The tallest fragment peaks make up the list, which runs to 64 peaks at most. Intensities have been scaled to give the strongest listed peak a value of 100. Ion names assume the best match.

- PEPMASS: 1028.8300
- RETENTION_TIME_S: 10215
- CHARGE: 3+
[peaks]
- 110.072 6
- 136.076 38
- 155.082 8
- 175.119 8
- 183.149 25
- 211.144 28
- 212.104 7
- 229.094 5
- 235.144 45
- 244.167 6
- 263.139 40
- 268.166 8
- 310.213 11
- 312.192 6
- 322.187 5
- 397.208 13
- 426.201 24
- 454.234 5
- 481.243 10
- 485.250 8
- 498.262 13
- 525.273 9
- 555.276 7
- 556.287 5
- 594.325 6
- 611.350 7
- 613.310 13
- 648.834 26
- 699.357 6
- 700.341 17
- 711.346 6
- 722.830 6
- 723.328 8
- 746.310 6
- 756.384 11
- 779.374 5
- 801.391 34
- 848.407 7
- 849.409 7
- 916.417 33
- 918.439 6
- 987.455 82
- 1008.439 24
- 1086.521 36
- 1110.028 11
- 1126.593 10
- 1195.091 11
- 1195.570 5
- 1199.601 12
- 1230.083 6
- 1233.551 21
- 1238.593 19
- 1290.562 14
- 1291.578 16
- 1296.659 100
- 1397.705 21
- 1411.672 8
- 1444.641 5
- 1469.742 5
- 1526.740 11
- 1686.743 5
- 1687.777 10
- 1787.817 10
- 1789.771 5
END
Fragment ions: {"175.119": "y1 +R", "322.187": "y2 +F", "485.250": "y3 +Y", "556.287": "y4 +A", "613.310": "y5 +G", "700.341": "y6 +S", "801.391": "y7 +T", "916.417": "y8 +D", "987.455": "y9 +A", "1086.521": "y10 +V", "1199.601": "y11 +L", "1296.659": "y12 +P", "648.834": "y12++", "1397.705": "y13 +T", "699.357": "y13++", "1526.740": "y14 +E", "263.139": "b2 +YV", "426.201": "b3 +Y", "525.273": "b4 +V", "711.346": "b5 +W", "848.407": "b6 +H", "1008.439": "b7 +C(+57.02)", "1233.551": "b9 +PQ", "1290.562": "b10 +G", "1444.641": "b12 +PG", "722.830": "b12++", "779.374": "b13++ +L", "1787.817": "b15 +ET", "1110.028": "y21-NH3++", "235.144": "a2", "155.082": "int(GP)", "183.149": "int(PL-CO)", "211.144": "int(PL)", "212.104": "int(GPG)", "268.166": "int(PGL)", "310.213": "int(PLV)", "312.192": "int(TPL)", "397.208": "int(PGLE)", "110.072": "immonium H", "136.076": "immonium Y", "723.328": "b12++ isotope", "849.409": "b6 isotope"}
Sequence: YVYVWHC(+57.02)PQGPGLETPLVADTSGAYFR via the M+1 peak
How sure: good, 90%
Modified residues: carbamidomethylation on C7
Chemical formula: C143H203N35O40S
Intensity explained: 81%
Cleavages seen: 23 of 26
Order not shown by the fragments: Y1-V2, P8-Q9, P11-G12

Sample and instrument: Species of origin: Homo sapiens. Experimental condition: material: cell line. Protein cleavage by trypsin. Fragmentation = HCD.